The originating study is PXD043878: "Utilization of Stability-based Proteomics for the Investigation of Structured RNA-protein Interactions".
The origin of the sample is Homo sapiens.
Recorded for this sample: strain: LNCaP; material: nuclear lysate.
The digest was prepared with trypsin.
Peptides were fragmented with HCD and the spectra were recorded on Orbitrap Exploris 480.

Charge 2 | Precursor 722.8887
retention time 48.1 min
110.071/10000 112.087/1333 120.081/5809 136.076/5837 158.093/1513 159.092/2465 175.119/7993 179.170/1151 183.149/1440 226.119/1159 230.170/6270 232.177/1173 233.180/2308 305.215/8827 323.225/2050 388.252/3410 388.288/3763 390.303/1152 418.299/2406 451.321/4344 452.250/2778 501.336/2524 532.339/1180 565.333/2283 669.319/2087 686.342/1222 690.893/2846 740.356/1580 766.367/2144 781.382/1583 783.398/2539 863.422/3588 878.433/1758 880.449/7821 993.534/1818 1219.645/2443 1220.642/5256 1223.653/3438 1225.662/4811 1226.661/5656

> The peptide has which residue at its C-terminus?
Arginine, written R.

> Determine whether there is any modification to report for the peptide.
Modified: yes (a TMTpro tag on the N-terminus and oxidation on M1).

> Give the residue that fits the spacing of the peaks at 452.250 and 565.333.
Measured gap 113.083 versus residue mass 113.084: a match to leucine or isoleucine (L/I).

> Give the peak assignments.
y1 +R 175.119, y5 686.342, y6 +P 783.398, y7 +P 880.449, y8 +L 993.534, b1 +[TMTpro]-M[Oxidation] 452.250, b2 +L 565.333, y1-NH3 158.093, y5-NH3 669.319, y6-NH3 766.367, y7-NH3 863.422, b2-CH4SO 501.336, parent-CH4SO++ 690.893, Imm-R-NH3 112.087, Imm-W 159.092, intact tag 305.215

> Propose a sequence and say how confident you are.
[TMTpro]-M[Oxidation]LPPPPMWR
Certainty: confident

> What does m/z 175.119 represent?
Ion y1 is the peak at m/z 175.119: the last residue (R), charge 1+.